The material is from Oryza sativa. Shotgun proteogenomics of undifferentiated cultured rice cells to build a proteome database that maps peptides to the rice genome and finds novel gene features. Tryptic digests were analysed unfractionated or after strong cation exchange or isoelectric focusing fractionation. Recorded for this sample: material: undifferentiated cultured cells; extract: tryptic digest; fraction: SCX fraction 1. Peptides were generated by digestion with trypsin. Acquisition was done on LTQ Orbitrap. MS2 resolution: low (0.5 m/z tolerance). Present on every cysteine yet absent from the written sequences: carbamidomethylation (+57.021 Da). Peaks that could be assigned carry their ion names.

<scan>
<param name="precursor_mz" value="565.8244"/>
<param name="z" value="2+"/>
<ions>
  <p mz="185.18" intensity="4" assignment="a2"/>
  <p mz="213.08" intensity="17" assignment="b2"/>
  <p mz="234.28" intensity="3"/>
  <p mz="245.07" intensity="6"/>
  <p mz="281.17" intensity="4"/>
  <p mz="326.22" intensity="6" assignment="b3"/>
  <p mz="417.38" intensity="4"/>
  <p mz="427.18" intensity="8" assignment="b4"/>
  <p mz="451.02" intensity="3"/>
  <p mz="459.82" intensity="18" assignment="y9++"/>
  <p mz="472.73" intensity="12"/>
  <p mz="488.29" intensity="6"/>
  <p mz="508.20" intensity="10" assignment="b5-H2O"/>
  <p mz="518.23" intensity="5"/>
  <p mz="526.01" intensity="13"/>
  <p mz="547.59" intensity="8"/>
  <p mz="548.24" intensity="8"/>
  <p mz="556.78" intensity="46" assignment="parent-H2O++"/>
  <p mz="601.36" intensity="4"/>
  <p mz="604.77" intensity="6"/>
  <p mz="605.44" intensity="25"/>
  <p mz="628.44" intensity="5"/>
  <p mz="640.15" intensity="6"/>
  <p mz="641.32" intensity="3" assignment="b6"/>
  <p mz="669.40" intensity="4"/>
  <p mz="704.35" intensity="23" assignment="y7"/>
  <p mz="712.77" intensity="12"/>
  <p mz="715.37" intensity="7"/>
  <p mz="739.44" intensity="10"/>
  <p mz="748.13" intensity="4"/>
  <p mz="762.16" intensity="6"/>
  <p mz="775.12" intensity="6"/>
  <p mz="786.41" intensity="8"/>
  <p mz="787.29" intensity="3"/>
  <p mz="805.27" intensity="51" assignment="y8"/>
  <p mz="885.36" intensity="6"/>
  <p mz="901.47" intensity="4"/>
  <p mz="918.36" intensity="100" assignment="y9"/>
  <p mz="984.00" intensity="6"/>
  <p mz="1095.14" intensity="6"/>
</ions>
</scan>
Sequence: IVLTVDNAASK
Reliability: 99%
Next best: none found
Chemical formula: C49H87N13O17; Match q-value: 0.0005; Measured neutral mass: 1129.634 Da; Residues whose order the peaks leave open: I1-V2, V5-D6, N7-K11